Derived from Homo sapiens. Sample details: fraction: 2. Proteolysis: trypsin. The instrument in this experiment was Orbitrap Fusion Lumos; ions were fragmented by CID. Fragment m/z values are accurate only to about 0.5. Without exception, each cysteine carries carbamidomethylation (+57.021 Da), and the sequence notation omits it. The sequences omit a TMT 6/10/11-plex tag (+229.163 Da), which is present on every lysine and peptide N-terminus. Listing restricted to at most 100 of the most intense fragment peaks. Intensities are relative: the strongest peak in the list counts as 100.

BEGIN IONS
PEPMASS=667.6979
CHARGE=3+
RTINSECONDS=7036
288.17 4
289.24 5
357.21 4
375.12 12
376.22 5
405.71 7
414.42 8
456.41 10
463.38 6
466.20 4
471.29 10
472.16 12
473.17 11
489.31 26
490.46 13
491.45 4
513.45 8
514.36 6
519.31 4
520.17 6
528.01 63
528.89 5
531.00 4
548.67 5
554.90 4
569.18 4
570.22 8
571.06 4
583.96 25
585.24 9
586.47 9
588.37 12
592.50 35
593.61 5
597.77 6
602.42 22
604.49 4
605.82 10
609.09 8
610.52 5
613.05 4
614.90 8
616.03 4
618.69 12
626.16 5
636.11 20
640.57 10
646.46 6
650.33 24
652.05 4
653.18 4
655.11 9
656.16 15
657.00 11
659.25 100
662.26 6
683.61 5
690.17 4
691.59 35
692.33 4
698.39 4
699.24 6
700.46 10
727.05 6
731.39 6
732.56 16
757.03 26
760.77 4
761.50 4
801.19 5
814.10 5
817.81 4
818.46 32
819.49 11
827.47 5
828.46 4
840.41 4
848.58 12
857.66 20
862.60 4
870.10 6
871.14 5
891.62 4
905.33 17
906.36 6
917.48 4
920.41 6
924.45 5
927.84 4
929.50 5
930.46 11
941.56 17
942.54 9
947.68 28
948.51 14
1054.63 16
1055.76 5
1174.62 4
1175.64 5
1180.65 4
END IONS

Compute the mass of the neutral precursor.
Neutral mass: 2000.072 Da; formula: (m/z − 1.00728) × 3.

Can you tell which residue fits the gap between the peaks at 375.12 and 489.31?
The residue matching the gap of 114.19 is asparagine (N), residue mass 114.04.

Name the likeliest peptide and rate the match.
LLNQENIESELNSLR
Est. probability: 99%

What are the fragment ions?
288.17: y2, 375.12: y3, 489.31: y4, 602.42: y5, 731.39: y6, 818.46: y7, 531.00: y9²⁺, 1174.62: y10, 456.41: b2, 698.39: b4, 827.47: b5, 414.42: b5²⁺, 941.56: b6, 1054.63: b7, 528.01: b7²⁺, 592.50: b8²⁺, 636.11: b9²⁺, 700.46: b10²⁺, 757.03: b11²⁺, 857.66: b13²⁺, 930.46: y8-NH3, 691.59: b10-H2O²⁺, 848.58: b13-H2O²⁺, 471.29: y4-H2O or b6²⁺, 819.49: y7 13C, 942.54: b6 13C, 1055.76: b7 13C

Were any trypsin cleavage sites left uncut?
Missed sites: 0.

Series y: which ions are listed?
y2, y3, y4, y5, y6, y7, y9 and y10.

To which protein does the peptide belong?
Centromere-associated protein E (CENPE, Q02224), residues 490 to 504.

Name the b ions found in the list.
b2, b4, b5, b6, b7, b8, b9, b10, b11 and b13.